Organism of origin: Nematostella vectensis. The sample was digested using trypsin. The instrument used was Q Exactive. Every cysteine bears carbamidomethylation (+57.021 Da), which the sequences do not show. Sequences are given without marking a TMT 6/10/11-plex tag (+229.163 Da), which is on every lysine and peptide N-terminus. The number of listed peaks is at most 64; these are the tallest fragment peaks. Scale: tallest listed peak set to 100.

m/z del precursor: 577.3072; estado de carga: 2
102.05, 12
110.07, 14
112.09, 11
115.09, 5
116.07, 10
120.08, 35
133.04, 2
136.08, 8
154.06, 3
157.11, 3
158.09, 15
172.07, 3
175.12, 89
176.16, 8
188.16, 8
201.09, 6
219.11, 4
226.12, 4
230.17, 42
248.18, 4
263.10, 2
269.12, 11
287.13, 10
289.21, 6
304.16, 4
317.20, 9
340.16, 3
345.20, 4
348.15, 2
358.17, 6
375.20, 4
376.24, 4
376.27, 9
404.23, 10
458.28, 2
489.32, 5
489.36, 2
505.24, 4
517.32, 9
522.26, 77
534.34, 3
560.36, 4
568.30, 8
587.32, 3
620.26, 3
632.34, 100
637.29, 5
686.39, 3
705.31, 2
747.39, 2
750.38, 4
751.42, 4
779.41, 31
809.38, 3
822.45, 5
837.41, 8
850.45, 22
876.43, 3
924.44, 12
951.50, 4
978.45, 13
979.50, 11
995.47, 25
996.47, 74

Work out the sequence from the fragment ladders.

With m/z 577.3072 and charge 2+, the precursor has a neutral mass of 1152.600 Da.

For the y series, read from the C-terminus and start from water plus a proton (19.018):
y1 175.12: +156.10 = R
y2 304.16: +129.04 = E
y3 375.20: +71.04 = A
y4 522.26: +147.06 = F
y5 637.29: +115.03 = D
y6 750.38: +113.09 = L/I
y7 837.41: +87.03 = S
MH+ exceeds the last y ion by 316.20, corresponding to S with the terminal +229.16

b ladder as read from the N-terminus, with a proton (1.007) as the base:
b1 317.20: +316.19 = S with the terminal +229.16
b2 404.23: +87.03 = S
b3 517.32: +113.09 = L/I
b4 632.34: +115.02 = D
b5 779.41: +147.07 = F
b6 850.45: +71.04 = A
b7 979.50: +129.05 = E
Delta mass, final b ion to full peptide (MH+ minus water): 156.10 = R

Match: SSLDFAER, calculated mass 1152.598 Da. The mass differences alone cannot distinguish L from I.

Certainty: confident
Fragment assignments:
- y(1), 175.12
- y(2), 304.16
- y(3), 375.20
- y(4), 522.26
- y(5), 637.29
- y(6), 750.38
- y(7), 837.41
- b(1), 317.20
- b(2), 404.23
- b(3), 517.32
- b(4), 632.34
- b(5), 779.41
- b(6), 850.45
- b(7), 979.50
- y(1)-H2O, 157.11
- y(1)-NH3, 158.09
- y(2)-NH3, 287.13
- y(3)-NH3, 358.17
- y(4)-NH3, 505.24
- y(5)-NH3, 620.26
- a(1), 289.21
- a(2), 376.24
- a(3), 489.32
- a(5), 751.42
- a(6), 822.45
- a(7), 951.50
- parent-H2O(2+), 568.30
- int AE, 201.09
- int FA, 219.11
- int DF, 263.10
- int FAE, 348.15
- E immonium, 102.05
- R-NH3 immonium, 112.09
- F immonium, 120.08
- intact tag, 230.17